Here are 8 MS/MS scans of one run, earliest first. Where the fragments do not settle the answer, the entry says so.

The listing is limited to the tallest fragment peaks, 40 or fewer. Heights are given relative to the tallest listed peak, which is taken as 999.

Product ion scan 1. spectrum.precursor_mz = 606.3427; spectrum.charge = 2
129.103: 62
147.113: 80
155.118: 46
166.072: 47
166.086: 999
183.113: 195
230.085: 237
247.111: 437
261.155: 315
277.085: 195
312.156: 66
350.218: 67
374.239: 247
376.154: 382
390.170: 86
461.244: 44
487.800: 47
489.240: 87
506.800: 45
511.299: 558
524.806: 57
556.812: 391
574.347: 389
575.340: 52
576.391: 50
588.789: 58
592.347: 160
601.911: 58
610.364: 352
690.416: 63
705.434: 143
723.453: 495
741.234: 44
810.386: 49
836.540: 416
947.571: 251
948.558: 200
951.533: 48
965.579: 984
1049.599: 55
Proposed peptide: VM(+15.99)ELLVHLNK
Certainty: confident
Not ruled out: nothing close
Modifications: oxidation on M2
Bond coverage: 9 of 9
Measured neutral mass: 1210.671 Da
Ion assignments: 129.10 = y1-H2O | 147.11 = y1 | 183.11 = b2-CH4SO | 247.11 = b2 | 261.16 = y2 | 277.09 = internal M(+15.99)E | 312.16 = b3-CH4SO | 350.22 = internal LVH | 374.24 = y3 | 376.15 = b3 | 390.17 = internal M(+15.99)EL | 461.24 = a4 | 489.24 = b4 | 511.30 = y4 | 556.81 = y9²⁺ | 574.35 = prec-CH4SO²⁺ | 610.36 = y5 | 723.45 = y6 | 836.54 = y7 | 947.57 = y8-H2O | 948.56 = y8-NH3 | 951.53 = b8 | 965.58 = y8

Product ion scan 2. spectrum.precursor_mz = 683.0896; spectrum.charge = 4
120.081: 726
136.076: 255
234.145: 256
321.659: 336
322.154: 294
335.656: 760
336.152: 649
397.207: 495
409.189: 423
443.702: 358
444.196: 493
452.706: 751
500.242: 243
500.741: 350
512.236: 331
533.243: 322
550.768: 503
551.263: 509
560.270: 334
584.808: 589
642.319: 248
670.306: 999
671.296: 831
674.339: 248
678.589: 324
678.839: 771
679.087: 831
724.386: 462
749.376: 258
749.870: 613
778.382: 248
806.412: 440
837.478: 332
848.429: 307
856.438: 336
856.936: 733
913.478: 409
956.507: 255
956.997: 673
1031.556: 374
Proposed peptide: DRFNHFSLTLNTN(+0.98)HGHILVDYSK
Certainty: likely
Not ruled out: DRFNHFSLTLN(+0.98)TNHGHILVDYSK (unlikely)
Measured neutral mass: 2728.329 Da
Ion assignments (first sequence): 120.08 = imm(F) | 136.08 = imm(Y) | 234.15 = y2 | 335.66 = b5²⁺ | 397.21 = y3 | 409.19 = b6²⁺ | 443.70 = b7-H2O²⁺ | 444.20 = b7-NH3²⁺ | 452.71 = b7²⁺ | 500.24 = y13³⁺ | 500.74 = b8-NH3²⁺ | 512.24 = y4 | 533.24 = b4 | 550.77 = b9-H2O²⁺ | 551.26 = b9-NH3²⁺ | 584.81 = y10²⁺ | 642.32 = y11²⁺ | 670.31 = b5 | 678.59 = prec-H2O⁴⁺ | 678.84 = prec-NH3⁴⁺ | 679.09 = prec-NH3⁴⁺+i | 724.39 = y6 | 749.87 = y13²⁺ | 778.38 = b20³⁺ | 806.41 = y14²⁺ | 837.48 = y7 | 848.43 = y15-NH3²⁺ | 856.94 = y15²⁺ | 913.48 = y16²⁺ | 956.51 = y8-H2O | 957.00 = y17²⁺ | 1031.56 = y9

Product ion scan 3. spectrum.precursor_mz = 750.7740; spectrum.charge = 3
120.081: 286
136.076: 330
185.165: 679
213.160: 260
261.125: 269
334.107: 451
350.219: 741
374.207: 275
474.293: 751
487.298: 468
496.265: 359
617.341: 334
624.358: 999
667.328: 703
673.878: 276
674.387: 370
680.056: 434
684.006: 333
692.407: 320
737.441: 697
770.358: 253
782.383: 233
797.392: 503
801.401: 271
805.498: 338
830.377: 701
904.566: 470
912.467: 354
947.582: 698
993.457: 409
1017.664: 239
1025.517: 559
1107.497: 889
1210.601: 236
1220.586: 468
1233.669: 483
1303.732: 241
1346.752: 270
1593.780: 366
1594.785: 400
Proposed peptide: LVHLQTLVLNGN(+0.98)PLLHAQLR
Certainty: possible
Not ruled out: LVHLQTLVLN(+0.98)GNPLLHAQLR (possible)
Measured neutral mass: 2249.300 Da
Ion assignments (first sequence): 185.17 = a2 | 213.16 = b2 | 350.22 = b3 | 474.29 = y8²⁺ | 487.30 = y4 | 617.34 = y11²⁺ | 624.36 = y5 | 673.88 = y12²⁺ | 680.06 = y18³⁺ | 692.41 = b6 | 737.44 = y6 | 805.50 = b7 | 904.57 = b8 | 947.58 = y8 | 1233.67 = y11 | 1303.73 = b12 | 1346.75 = y12
Probable co-eluting peptide: VLDAM(+15.99)LPYLINYYGNPHSR, 3+, precursor 751.38. Ions: 496.27 = y4 | 667.33 = y6 | 993.46 = y8 | 1107.50 = y9 | 1220.59 = y10 | 1593.78 = y13

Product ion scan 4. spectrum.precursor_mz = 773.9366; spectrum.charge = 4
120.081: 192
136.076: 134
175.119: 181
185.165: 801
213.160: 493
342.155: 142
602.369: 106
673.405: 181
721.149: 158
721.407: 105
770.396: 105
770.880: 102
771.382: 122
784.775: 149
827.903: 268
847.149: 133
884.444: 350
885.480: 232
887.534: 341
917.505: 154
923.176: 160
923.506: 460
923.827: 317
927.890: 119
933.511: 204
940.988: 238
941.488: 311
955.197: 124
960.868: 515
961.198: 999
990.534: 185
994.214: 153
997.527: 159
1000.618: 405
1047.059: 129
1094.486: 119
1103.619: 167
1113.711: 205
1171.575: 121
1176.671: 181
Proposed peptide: IVLDNSVFSEHRNLQNLLILTAIKADR
Certainty: probable
Not ruled out: nothing close
Modifications: none
Bond coverage: 9 of 26
Measured neutral mass: 3091.717 Da
Ion assignments: 120.08 = imm(F) | 175.12 = y1 | 185.17 = a2 | 213.16 = b2 | 602.37 = y5 | 673.41 = y6 | 784.78 = y20³⁺ | 887.53 = y8 | 923.18 = y24³⁺ | 923.51 = y24³⁺+i | 960.87 = y25³⁺ | 961.20 = y25³⁺+i | 990.53 = b17²⁺ | 1000.62 = y9 | 1047.06 = b18²⁺ | 1103.62 = b19²⁺ | 1113.71 = y10 | 1176.67 = y20²⁺

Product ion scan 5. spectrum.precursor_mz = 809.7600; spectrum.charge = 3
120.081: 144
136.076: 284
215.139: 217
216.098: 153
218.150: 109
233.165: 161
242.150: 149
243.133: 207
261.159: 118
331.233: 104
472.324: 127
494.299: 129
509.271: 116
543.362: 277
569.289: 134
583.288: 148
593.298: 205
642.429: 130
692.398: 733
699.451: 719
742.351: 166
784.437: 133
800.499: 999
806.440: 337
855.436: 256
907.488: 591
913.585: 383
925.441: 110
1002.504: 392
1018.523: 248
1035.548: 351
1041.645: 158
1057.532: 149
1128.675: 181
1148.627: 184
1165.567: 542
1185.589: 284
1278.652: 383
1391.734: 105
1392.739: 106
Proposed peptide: LEAYQHLFYLLQTNPTYLAK isolated at M+1
Certainty: probable
Not ruled out: nothing close
Modifications: none
Bond coverage: 13 of 19
Measured neutral mass: 2426.258 Da (M+1 peak)
Ion assignments: 120.08 = imm(F) | 136.08 = imm(Y) | 215.14 = a2 | 216.10 = internal TN | 218.15 = y2 | 242.15 = internal LQ | 243.13 = b2 | 331.23 = y3 | 494.30 = y4 | 509.27 = y9-H2O²⁺ | 583.29 = b9²⁺ | 692.40 = y6 | 742.35 = b6 | 806.44 = y7 | 855.44 = b7 | 907.49 = y8 | 1002.50 = b8 | 1018.52 = y9-NH3 | 1035.55 = y9 | 1148.63 = y10 | 1165.57 = b9 | 1278.65 = b10 | 1391.73 = b11 | 1392.74 = b11+i
Probable co-eluting peptide: IFSSLHVSGEQLSQLTGVAAILR, 3+, precursor 809.45. Ions: 261.16 = b2 | 472.32 = y4 | 543.36 = y5 | 642.43 = y6 | 699.45 = y7 | 784.44 = b7 | 800.50 = y8 | 913.59 = y9 | 1041.65 = y10 | 1057.53 = b10 | 1128.68 = y11 | 1185.59 = b11

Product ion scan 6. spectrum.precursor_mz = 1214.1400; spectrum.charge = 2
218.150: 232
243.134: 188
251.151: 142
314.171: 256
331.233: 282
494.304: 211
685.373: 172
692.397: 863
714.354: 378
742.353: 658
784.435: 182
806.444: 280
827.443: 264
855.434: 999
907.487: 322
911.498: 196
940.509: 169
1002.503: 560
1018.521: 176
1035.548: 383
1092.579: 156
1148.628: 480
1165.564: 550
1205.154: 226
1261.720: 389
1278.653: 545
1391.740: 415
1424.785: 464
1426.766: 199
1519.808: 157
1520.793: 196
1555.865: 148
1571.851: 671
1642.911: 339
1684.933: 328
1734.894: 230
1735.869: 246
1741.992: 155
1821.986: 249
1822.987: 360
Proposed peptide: LEAYQHLFYLLQTNPTYLAK isolated at M+1
Certainty: probable
Not ruled out: nothing close
Modifications: none
Bond coverage: 15 of 19
Measured neutral mass: 2426.265 Da (M+1 peak)
Ion assignments: 218.15 = y2 | 243.13 = b2 | 251.15 = internal HL | 314.17 = b3 | 331.23 = y3 | 494.30 = y4 | 692.40 = y6 | 714.35 = a6 | 742.35 = b6 | 806.44 = y7 | 827.44 = a7 | 855.43 = b7 | 907.49 = y8 | 911.50 = y15²⁺ | 1002.50 = b8 | 1018.52 = y9-NH3 | 1035.55 = y9 | 1092.58 = y18²⁺ | 1148.63 = y10 | 1165.56 = b9 | 1261.72 = y11 | 1278.65 = b10 | 1391.74 = b11 | 1424.79 = y12 | 1519.81 = b12 | 1571.85 = y13 | 1684.93 = y14 | 1734.89 = b14 | 1821.99 = y15 | 1822.99 = y15+i

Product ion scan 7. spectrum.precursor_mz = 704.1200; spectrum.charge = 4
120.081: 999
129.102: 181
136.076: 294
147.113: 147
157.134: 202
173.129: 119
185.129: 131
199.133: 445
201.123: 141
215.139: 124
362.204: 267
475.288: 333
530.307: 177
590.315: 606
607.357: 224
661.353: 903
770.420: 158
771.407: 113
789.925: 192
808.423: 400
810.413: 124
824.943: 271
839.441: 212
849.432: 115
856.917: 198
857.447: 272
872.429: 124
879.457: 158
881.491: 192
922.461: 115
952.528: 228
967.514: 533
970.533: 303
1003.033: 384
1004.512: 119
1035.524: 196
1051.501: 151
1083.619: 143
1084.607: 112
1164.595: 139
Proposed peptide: ALTAHLYSLLQTQHALGDAFADLSQK isolated at M+1
Certainty: probable
Not ruled out: nothing close
Modifications: none
Bond coverage: 15 of 25
Measured neutral mass: 2812.451 Da (M+1 peak)
Ion assignments: 120.08 = imm(F) | 129.10 = y1-H2O | 136.08 = imm(Y) | 147.11 = y1 | 157.13 = a2 | 173.13 = internal SL-CO | 185.13 = b2 | 201.12 = internal SL | 215.14 = internal LT | 362.20 = y3 | 475.29 = y4 | 590.32 = y5 | 607.36 = b6 | 661.35 = y6 | 770.42 = b7 | 808.42 = y7 | 824.94 = b15²⁺ | 839.44 = b8-H2O | 856.92 = y16-NH3²⁺ | 857.45 = b8 | 879.46 = y8 | 881.49 = b16²⁺ | 952.53 = b9-H2O | 967.51 = b18²⁺ | 970.53 = b9 | 1003.03 = b19²⁺ | 1051.50 = y10 | 1083.62 = b10 | 1164.60 = y11

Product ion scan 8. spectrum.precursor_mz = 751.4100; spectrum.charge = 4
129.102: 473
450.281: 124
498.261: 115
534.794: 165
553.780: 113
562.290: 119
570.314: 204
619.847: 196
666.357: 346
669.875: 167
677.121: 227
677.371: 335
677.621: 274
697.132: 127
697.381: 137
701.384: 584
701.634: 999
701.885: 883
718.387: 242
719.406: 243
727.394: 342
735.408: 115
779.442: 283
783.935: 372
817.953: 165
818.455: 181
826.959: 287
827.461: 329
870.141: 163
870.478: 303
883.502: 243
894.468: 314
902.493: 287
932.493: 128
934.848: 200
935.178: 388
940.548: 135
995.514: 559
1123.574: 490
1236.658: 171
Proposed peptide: KAPPPLAAALAHEAVSQLLQTDLSEFRK isolated at M+1
Certainty: probable
Not ruled out: nothing close
Modifications: none
Bond coverage: 13 of 27
Measured neutral mass: 3001.611 Da (M+1 peak)
Ion assignments: 129.10 = y1-H2O | 450.28 = y3 | 498.26 = y8²⁺ | 553.78 = y9-NH3²⁺ | 562.29 = y9²⁺ | 666.36 = y5 | 669.88 = b14²⁺ | 677.12 = y25⁴⁺ | 677.37 = y25⁴⁺+i | 677.62 = y25⁴⁺+2i | 701.38 = y26⁴⁺ | 701.63 = y26⁴⁺+i | 701.89 = y26⁴⁺+2i | 779.44 = y6 | 817.95 = b17-H2O²⁺ | 818.46 = b17-H2O²⁺+i | 826.96 = b17²⁺ | 827.46 = b17²⁺+i | 870.14 = y24³⁺ | 870.48 = y24³⁺+i | 883.50 = b18²⁺ | 894.47 = y7 | 902.49 = y25³⁺ | 932.49 = y16²⁺ | 934.85 = y26³⁺ | 935.18 = y26³⁺+i | 995.51 = y8 | 1123.57 = y9 | 1236.66 = y10

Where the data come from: The biological source of the sample is Homo sapiens. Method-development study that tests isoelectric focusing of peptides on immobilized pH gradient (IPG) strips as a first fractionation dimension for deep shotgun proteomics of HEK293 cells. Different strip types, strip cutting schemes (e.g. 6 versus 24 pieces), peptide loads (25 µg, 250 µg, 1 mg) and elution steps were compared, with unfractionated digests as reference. Sample details: run type: fraction series; strain: HEK293; material: cells; dose: 250 µg peptide; fraction: 04. Digestion: trypsin. These are HCD spectra.